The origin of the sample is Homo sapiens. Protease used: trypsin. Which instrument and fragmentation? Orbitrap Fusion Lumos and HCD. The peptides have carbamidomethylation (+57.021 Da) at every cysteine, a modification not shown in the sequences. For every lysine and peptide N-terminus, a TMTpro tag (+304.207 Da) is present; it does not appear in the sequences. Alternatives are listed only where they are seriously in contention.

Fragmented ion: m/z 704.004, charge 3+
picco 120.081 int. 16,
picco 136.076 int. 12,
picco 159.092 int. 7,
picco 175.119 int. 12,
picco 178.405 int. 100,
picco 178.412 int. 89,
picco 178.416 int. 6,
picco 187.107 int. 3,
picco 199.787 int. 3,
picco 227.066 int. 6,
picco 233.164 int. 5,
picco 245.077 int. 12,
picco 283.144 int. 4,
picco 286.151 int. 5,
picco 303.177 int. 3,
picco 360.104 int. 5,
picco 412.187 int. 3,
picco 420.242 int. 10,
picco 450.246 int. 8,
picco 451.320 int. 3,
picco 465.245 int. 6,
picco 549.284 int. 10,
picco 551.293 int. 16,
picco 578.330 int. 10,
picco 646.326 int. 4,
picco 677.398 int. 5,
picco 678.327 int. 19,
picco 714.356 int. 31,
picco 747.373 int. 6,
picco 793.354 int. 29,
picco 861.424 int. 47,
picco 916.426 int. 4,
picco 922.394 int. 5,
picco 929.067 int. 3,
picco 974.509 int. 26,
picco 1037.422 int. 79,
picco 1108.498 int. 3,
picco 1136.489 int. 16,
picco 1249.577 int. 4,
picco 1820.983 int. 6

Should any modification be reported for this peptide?
Modifications to report: none.

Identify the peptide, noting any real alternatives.
1. DEEDEDVLFYTFQR 99%

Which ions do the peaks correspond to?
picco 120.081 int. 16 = immonium F,
picco 136.076 int. 12 = immonium Y,
picco 159.092 int. 7 = none,
picco 175.119 int. 12 = y1,
picco 178.405 int. 100 = none,
picco 178.412 int. 89 = none,
picco 178.416 int. 6 = none,
picco 187.107 int. 3 = none,
picco 199.787 int. 3 = none,
picco 227.066 int. 6 = int. ED-H2O,
picco 233.164 int. 5 = none,
picco 245.077 int. 12 = int. ED,
picco 283.144 int. 4 = none,
picco 286.151 int. 5 = y2-NH3,
picco 303.177 int. 3 = y2,
picco 360.104 int. 5 = int. DED,
picco 412.187 int. 3 = int. FYT,
picco 420.242 int. 10 = b1,
picco 450.246 int. 8 = y3,
picco 451.320 int. 3 = none,
picco 465.245 int. 6 = none,
picco 549.284 int. 10 = b2,
picco 551.293 int. 16 = y4,
picco 578.330 int. 10 = none,
picco 646.326 int. 4 = none,
picco 677.398 int. 5 = none,
picco 678.327 int. 19 = b3,
picco 714.356 int. 31 = y5,
picco 747.373 int. 6 = none,
picco 793.354 int. 29 = b4,
picco 861.424 int. 47 = y6,
picco 916.426 int. 4 = none,
picco 922.394 int. 5 = b5,
picco 929.067 int. 3 = none,
picco 974.509 int. 26 = y7,
picco 1037.422 int. 79 = b6,
picco 1108.498 int. 3 = a7,
picco 1136.489 int. 16 = b7,
picco 1249.577 int. 4 = b8,
picco 1820.983 int. 6 = none

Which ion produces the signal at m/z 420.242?
m/z: 420.242 | Ion: b1 | Description: the first residue (D), charge 1+

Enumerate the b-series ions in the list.
b1, b2, b3, b4, b5, b6, b7 and b8.

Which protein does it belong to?
Prolyl endopeptidase-like (PREPL, Q4J6C6), residues 210 to 223.